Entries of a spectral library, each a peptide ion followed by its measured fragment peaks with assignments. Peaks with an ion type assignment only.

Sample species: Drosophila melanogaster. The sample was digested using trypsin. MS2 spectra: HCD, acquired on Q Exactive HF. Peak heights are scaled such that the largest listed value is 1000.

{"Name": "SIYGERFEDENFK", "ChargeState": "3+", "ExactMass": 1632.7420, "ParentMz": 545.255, "peaks": {"120.081": [247, "immonium F"], "129.103": [139, "y(1)-H2O"], "130.087": [100, "y(1)-NH3"], "136.076": [231, "immonium Y"], "147.113": [131, "y(1)"], "173.129": [1000, "a(2)"], "201.124": [198, "b(2)"], "294.183": [121, "y(2)"], "408.227": [49, "y(3)"], "537.269": [90, "y(4)"], "635.789": [168, "y(10)²⁺"], "708.813": [71, "y(11)-NH3²⁺"], "717.323": [670, "y(11)²⁺"]}}
P(correct): 0.99

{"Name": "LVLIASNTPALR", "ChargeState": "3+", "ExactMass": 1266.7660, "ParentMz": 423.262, "peaks": {"157.134": [137, "int. IA-CO"], "175.119": [226, "y(1)"], "185.130": [81, "int. IA"], "185.165": [691, "a(2)"], "199.181": [425, "int. LI-CO"], "213.160": [352, "b(2)"], "227.175": [152, "int. LI"], "228.651": [93, "y(4)²⁺"], "288.204": [56, "y(2)"], "298.214": [79, "int. LIA"], "326.244": [145, "b(3)"], "359.240": [132, "y(3)"], "439.271": [70, "y(4)-NH3"], "456.294": [1000, "y(4)"], "557.343": [54, "y(5)"], "653.377": [82, "y(6)-H2O"], "671.387": [64, "y(6)"], "740.405": [139, "y(7)-H2O"], "758.418": [75, "y(7)"], "811.445": [292, "y(8)-H2O"], "812.433": [183, "y(8)-NH3"], "829.452": [229, "y(8)"]}}
P(correct): 0.99

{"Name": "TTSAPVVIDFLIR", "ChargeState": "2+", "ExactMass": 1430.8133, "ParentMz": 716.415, "peaks": {"169.134": [68, "int. PV-CO"], "197.127": [76, "int. PV"], "203.103": [84, "b(2)"], "272.124": [167, "b(3)-H2O"], "343.160": [92, "b(4)-H2O"], "536.332": [54, "y(9)²⁺"], "548.355": [137, "y(4)"], "663.389": [63, "y(5)"], "776.468": [208, "y(6)"], "875.537": [321, "y(7)"], "974.598": [133, "y(8)"], "1071.659": [1000, "y(9)"], "1142.698": [79, "y(10)"], "1229.719": [209, "y(11)"]}}
P(correct): 0.99